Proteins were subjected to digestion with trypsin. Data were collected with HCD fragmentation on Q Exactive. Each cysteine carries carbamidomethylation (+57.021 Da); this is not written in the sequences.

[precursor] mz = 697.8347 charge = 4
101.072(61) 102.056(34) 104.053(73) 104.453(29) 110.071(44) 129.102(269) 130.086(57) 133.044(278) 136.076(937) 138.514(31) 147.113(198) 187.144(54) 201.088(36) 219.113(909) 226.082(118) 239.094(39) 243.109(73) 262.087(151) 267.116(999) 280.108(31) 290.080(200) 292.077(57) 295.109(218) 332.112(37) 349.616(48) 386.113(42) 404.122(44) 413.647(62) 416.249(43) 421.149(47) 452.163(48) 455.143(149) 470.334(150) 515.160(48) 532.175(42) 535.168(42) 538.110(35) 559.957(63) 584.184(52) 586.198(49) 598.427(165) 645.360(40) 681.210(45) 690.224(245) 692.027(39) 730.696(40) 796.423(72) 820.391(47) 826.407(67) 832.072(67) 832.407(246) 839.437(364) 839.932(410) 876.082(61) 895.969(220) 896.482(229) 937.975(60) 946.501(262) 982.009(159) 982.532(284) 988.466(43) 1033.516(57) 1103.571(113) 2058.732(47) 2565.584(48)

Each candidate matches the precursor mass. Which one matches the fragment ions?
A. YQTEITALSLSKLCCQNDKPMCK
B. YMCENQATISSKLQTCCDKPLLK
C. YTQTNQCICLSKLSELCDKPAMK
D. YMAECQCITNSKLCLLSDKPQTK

B fits best. Matched b and y ions per candidate: 1 for A, 14 for B, 1 for C and 3 for D.

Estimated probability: 99%
What each peak is: 101.072 -> Imm-Q, 102.056 -> Imm-E, 104.053 -> Imm-M, 129.102 -> y_1-H2O, 130.086 -> y_1-NH3, 133.044 -> Imm-C(cam), 136.076 -> Imm-Y, 147.113 -> y_1, 187.144 -> y_3 2+, 243.109 -> NQ internal, 262.087 -> TC internal, 267.116 -> a_2, 290.080 -> CE internal, 292.077 -> MC internal, 295.109 -> b_2, 386.113 -> CEN-H2O internal, 404.122 -> CEN internal, 416.249 -> ISSK internal, 455.143 -> b_3, 470.334 -> y_4, 559.957 -> y_14 3+, 584.184 -> b_4, 598.427 -> y_5, 681.210 -> b_5-NH3, 832.072 -> y_21 3+, 839.437 -> y_14 2+, 839.932 -> y_14 2+ M+1, 895.969 -> y_15 2+, 937.975 -> y_16-NH3 2+, 946.501 -> y_16 2+, 982.009 -> y_17 2+, 1033.516 -> y_8